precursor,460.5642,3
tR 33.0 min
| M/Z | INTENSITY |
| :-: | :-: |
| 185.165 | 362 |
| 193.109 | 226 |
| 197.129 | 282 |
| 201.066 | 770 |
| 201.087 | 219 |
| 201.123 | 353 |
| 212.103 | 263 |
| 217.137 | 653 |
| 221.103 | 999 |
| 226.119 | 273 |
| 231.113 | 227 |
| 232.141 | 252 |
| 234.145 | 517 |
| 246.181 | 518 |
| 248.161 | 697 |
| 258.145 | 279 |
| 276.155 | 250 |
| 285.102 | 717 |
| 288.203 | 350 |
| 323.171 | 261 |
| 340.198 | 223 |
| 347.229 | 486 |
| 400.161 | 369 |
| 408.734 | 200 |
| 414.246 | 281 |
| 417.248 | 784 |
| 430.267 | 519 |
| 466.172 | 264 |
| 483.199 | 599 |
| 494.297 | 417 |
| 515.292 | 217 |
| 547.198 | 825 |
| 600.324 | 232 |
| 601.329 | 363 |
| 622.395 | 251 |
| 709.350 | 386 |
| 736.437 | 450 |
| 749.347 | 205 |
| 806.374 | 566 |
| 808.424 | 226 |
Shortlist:
- M[Oxidation]HFDPNKFTVK (99%)
Mods: oxidation on M1; Calculated mass: 1378.6704 Da; Precursor mass error: +0.3 ppm; Cleavages seen: 7 of 10; Species: Chlorobaculum tepidum; Neutral mass: 1378.671 Da; Order not fixed by the main ion series: M1-H2, F3-D4, V10-K11
Fragment matches: y2 at 246.181, y3 at 347.229, y4 at 494.297, y5 at 622.395, y6 at 736.437, y7++ at 417.248, b2 at 285.102, b4 at 547.198, y7-NH3++ at 408.734, b2-CH4SO at 221.103, b4-CH4SO at 483.199, internal-PNK at 340.198, internal-HFD at 400.161

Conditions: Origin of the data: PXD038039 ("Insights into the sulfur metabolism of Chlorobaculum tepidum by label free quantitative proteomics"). The sample under study is from Chlorobaculum tepidum TLS. Experimental condition: material: extracellular sulfur globules; time: 40 hours post incubation. The proteins underwent trypsin digestion. MS/MS fragmentation: HCD.